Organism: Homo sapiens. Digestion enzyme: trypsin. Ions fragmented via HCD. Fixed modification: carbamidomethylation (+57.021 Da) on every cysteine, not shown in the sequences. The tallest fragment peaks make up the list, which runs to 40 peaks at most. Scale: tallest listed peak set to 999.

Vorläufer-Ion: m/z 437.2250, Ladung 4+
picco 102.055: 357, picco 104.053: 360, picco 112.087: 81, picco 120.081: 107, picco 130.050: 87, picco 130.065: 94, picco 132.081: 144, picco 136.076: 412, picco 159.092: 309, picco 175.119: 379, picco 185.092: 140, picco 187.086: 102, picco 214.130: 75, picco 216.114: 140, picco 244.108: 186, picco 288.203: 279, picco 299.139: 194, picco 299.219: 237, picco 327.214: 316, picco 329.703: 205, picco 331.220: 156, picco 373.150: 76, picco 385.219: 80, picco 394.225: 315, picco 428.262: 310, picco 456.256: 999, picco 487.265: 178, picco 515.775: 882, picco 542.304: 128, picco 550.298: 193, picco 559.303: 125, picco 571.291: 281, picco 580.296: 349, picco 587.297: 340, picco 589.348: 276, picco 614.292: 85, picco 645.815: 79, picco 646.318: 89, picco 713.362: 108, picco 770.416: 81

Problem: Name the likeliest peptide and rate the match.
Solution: RGLEMEGWEVVERR (confident)

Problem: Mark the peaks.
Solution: 102.055 [imm. E], 104.053 [imm. M], 112.087 [imm. R-NH3], 159.092 [imm. W], 175.119 [y1], 214.130 [b2], 216.114 [internal GW-CO], 244.108 [internal GW], 299.219 [a3], 327.214 [b3], 329.703 [y5++], 331.220 [y2], 373.150 [internal EGW], 385.219 [y6-H2O++], 394.225 [y6++], 428.262 [a4], 456.256 [b4], 487.265 [y7++], 515.775 [y8++], 542.304 [y4-NH3], 559.303 [a5], 571.291 [y9-H2O++], 580.296 [y9++], 587.297 [b5], 645.815 [y10++], 646.318 [y10++ M+1], 770.416 [y6-NH3]